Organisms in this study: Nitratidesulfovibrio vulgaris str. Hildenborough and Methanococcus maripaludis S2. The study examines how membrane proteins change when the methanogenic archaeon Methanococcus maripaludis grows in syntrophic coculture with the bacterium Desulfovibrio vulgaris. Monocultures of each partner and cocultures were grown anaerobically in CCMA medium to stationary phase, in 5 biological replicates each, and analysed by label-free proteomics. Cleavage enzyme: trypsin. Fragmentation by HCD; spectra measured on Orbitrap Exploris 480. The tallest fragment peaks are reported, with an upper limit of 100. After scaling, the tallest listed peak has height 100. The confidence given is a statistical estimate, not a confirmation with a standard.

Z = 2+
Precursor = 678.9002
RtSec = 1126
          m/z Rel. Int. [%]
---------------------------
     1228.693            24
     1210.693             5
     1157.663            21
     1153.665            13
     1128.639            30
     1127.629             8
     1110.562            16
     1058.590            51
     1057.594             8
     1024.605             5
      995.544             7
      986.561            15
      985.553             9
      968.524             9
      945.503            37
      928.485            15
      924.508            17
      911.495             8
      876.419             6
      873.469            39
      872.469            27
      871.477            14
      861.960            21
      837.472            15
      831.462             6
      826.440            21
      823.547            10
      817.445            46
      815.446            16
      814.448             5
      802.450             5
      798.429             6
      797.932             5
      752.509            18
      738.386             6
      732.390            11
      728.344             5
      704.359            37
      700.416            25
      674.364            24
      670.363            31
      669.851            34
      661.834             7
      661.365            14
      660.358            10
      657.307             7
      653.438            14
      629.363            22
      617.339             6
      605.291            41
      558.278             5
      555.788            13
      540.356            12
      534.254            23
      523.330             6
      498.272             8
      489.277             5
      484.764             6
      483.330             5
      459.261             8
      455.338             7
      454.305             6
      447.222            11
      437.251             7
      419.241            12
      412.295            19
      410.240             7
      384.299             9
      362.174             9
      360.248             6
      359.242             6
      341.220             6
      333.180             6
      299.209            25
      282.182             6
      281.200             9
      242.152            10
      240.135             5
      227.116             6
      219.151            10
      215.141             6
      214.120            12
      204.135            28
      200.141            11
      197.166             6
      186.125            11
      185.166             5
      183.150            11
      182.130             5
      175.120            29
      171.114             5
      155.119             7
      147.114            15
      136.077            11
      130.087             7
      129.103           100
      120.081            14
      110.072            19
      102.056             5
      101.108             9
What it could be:
* KAVLQLVASNEGK - high, 99%
Formula: C59H105N17O19; Share of listed intensity explained: 46%; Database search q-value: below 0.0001; From protein: Peptidyl-prolyl cis-trans isomerase domain protein (DVU_1901, Q72AT9); Protein's organism: Nitratidesulfovibrio vulgaris; Residues whose order the peaks leave open: none
Matched peaks: y1-H2O = 129.103; y10 = 1058.590; y8 = 817.445; y6 = 605.291; y7 = 704.359; y9 = 945.503; y2 = 204.135; b3 = 299.209; y12 = 1228.693; y5 = 534.254; y11 = 1157.663; b4 = 412.295; b7 = 752.509; y9-NH3 = 928.485; y1 = 147.114; b6 = 653.438; b11 = 1153.665; b5 = 540.356; b2 = 200.141; y2-H2O = 186.125; y4 = 447.222; b8 = 823.547; a1 = 101.108; b3-H2O = 281.200; a4 = 384.299; y1-NH3 = 130.087; VLQ internal = 341.220; b5-NH3 = 523.330; y3 = 333.180; VLQL internal = 454.305; b3-NH3 = 282.182; Imm-E = 102.056; b10 = 1024.605; b12 = 1210.693; b2-H2O = 182.130